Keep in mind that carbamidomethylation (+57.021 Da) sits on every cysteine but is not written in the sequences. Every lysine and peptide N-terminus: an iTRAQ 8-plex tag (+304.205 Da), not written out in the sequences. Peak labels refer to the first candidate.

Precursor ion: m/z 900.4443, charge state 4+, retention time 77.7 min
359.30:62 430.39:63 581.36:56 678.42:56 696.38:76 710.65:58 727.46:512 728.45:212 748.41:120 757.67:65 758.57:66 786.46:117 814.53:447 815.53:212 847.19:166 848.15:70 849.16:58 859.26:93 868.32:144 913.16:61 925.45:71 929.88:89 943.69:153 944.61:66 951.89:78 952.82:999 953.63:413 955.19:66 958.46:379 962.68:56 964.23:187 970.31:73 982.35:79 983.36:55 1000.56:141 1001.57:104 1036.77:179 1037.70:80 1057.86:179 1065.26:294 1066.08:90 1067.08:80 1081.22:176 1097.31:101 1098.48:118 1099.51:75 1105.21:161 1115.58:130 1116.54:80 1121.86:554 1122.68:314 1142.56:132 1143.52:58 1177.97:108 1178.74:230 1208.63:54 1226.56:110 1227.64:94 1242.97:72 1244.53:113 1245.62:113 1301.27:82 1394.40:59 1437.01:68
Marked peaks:
| m/z | ion |
|---|---|
| 359.30 | y3 |
| 430.39 | y4 |
| 727.46 | y7 |
| 814.53 | y8 |
| 1000.56 | y10 |
| 1115.58 | y11 |
| 1244.53 | y12 |
| 952.82 | b13++ |
| 1036.77 | b15++ |
| 1065.26 | b16++ |
| 1121.86 | b17++ |
| 1177.97 | b18++ |
| 1437.01 | b23++ |
| 925.45 | y9-H2O |
| 1098.48 | y11-NH3 |
| 1226.56 | y12-H2O |
| 913.16 | y18-H2O++ |
| 943.69 | y9 or b13-H2O++ |
| 728.45 | y7 isotope |
| 1001.57 | y10 isotope |
| 1099.51 | y11-NH3 isotope |
| 1116.54 | y11 isotope |
Top hit: QFRPPM[+15.9949]GGYCLEFPAGLIEDGESPEAAALR, good
Modified residues: oxidation on M6
Formula: C152[13C]7H244N41[15N]O49S2
Theoretical neutral mass: 3597.7539 Da
Error: -1.6 ppm
Explained intensity: 48%
Cleavages seen: 11 of 29
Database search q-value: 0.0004
Measured neutral mass: 3597.748 Da
Order not shown by the fragments: Q1-F13, P14-A15, G21-E22, P24-A26, A28-R30

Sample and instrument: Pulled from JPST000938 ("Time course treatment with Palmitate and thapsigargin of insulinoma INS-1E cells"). Origin (species): Rattus rattus. Digestion enzyme: trypsin. Instrument = LTQ Orbitrap Velos; fragmentation = CID. Low-resolution MS/MS; allow 0.5 m/z on fragment masses.